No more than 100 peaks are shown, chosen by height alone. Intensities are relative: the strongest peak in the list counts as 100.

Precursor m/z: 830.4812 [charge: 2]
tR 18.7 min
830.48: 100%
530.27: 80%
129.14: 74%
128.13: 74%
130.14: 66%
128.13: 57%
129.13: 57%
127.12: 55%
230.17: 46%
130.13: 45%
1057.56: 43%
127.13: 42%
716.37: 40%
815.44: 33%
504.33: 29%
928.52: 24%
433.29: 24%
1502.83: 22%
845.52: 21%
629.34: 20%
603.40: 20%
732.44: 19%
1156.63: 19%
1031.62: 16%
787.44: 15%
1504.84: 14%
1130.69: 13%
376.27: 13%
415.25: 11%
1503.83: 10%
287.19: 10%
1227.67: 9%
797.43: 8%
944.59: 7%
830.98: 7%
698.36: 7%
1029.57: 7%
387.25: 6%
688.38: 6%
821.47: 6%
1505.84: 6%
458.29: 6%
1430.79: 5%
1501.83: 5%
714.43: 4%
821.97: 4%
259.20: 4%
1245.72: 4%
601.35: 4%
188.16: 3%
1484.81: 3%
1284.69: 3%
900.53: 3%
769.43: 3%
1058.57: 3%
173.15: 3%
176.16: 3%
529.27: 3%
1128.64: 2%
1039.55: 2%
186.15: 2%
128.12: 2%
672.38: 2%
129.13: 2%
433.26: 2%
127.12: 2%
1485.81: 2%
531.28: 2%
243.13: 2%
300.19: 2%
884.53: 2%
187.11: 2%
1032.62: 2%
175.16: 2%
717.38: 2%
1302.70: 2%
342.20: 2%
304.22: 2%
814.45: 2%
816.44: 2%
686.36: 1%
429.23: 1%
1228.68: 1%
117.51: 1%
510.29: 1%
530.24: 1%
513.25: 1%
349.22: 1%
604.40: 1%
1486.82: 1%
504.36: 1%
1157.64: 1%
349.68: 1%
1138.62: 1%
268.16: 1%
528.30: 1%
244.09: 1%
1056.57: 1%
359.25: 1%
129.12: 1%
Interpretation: [+229.1629]-GQDVSVLEVAGK[+229.1629] - 0.99
Mods: a TMT 6/10/11-plex tag on the N-terminus and a TMT 6/10/11-plex tag on K12 | Elemental formula: C67[13C]8H128N16[15N]2O23 | Monoisotopic mass: 1658.9609 Da | Precursor error: -7.8 ppm | Matched intensity: 91% | Measured neutral mass: 1658.948 Da | Stretches of unproven order: none
Ion assignments: p++ (830.48), b3 (530.27), reporter (129.14), reporter (128.13), reporter (130.14), reporter (128.13), reporter (129.13), reporter (127.12), cleaved tag (230.17), reporter (130.13), b8 (1057.56), reporter (127.13), b5 (716.37), b6 (815.44), y3 (504.33), b7 (928.52), y2 (433.29), y6 (845.52), b4 (629.34), y4 (603.40), y5 (732.44), b9 (1156.63), y8 (1031.62), a6 (787.44), y9 (1130.69), y1 (376.27), b2 (415.25), b1 (287.19), b10 (1227.67), b6-H2O (797.43), y7 (944.59), p++ M+1 (830.98), b5-H2O (698.36), a8 (1029.57), a2 (387.25), a5 (688.38), p-H2O++ (821.47), y5-H2O (714.43), a1 (259.20), y10 (1245.72), a4 (601.35), b11 (1284.69), a7 (900.53), b8 M+1 (1058.57), a9 (1128.64), b8-H2O (1039.55), reporter (128.12), reporter (129.13), reporter (127.12), b3 M+1 (531.28), int. LE (243.13), int. SVL (300.19), int. VS (187.11), y8 M+1 (1032.62), b5 M+1 (717.38), int. VLE (342.20), b6 M+1 (816.44), int. SVLE (429.23), b10 M+1 (1228.68), b3-NH3 (513.25), y4 M+1 (604.40), b9 M+1 (1157.64), b9-H2O (1138.62), int. QD (244.09), y1-NH3 (359.25), reporter (129.12)

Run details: Digested with trypsin. Fragmentation | HCD.